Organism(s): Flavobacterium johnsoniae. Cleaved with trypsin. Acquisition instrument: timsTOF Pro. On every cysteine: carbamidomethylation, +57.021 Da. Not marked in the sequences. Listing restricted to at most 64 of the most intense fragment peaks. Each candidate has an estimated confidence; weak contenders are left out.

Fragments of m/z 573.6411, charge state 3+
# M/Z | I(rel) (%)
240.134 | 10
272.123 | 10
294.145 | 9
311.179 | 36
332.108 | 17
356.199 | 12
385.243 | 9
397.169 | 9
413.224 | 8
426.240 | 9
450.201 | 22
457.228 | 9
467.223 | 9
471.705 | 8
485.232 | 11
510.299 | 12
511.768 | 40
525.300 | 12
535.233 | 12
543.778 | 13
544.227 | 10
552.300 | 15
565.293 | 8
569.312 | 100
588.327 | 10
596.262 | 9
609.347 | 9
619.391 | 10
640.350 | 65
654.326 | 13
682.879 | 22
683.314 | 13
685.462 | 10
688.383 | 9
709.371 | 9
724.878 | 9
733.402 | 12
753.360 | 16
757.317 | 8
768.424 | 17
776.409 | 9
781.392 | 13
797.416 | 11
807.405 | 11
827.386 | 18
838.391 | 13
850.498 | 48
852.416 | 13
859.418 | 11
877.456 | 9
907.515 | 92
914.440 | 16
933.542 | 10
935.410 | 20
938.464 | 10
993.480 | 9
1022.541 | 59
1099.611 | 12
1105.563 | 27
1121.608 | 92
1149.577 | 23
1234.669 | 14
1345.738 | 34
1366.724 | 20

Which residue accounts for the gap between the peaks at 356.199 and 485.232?
The separation is 129.033, consistent with glutamate (E) at residue mass 129.043.

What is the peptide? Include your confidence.
  ANGLEIVDGPLAGLHSR (confidence 0.99)

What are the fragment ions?
y5 = 569.312; y9 = 907.515; y11 = 1121.608; y6 = 640.350; y10 = 1022.541; y8 = 850.498; y10++ = 511.768; y13-H2O = 1345.738; y11-H2O++ = 552.300; y12 = 1234.669; b9-NH3 = 852.416; b4 = 356.199; b5 = 485.232; internal VDG = 272.123; b5-H2O = 467.223; y12-NH3++ = 609.347; internal EIVD = 457.228